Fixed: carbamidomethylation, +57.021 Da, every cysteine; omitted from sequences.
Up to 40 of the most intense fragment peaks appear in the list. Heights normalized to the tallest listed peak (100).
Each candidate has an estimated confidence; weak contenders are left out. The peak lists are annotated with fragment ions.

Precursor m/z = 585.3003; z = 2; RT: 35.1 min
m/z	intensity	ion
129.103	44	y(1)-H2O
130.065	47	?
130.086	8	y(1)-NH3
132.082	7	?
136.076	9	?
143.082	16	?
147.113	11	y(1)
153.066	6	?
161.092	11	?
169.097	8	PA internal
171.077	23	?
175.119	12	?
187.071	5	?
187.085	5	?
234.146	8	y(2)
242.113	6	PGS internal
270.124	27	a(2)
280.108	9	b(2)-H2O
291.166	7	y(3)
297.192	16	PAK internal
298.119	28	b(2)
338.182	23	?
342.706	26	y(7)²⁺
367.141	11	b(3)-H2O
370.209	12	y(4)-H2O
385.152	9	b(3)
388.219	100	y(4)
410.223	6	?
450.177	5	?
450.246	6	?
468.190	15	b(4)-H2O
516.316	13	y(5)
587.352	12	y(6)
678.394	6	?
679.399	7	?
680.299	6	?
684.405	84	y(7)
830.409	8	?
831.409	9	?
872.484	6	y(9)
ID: (pyro)-QWSTPAKPGSK, probability 99%
Formula: C53H80N14O16 | Monoisotopic mass: 1168.5877 Da | Error: -1.4 ppm | Matched intensity: 68% | Bond coverage: 9 of 10 | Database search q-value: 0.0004 | Residues whose order the peaks leave open: Q1-W2

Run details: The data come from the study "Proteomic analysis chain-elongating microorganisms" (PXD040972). Sample details: organism: Clostridium kluyveri-dominated enrichment culture; material: cell pellet; medium: mineral medium. Digestion of the proteins employed trypsin. Fragmentation by HCD; spectra measured on Q Exactive.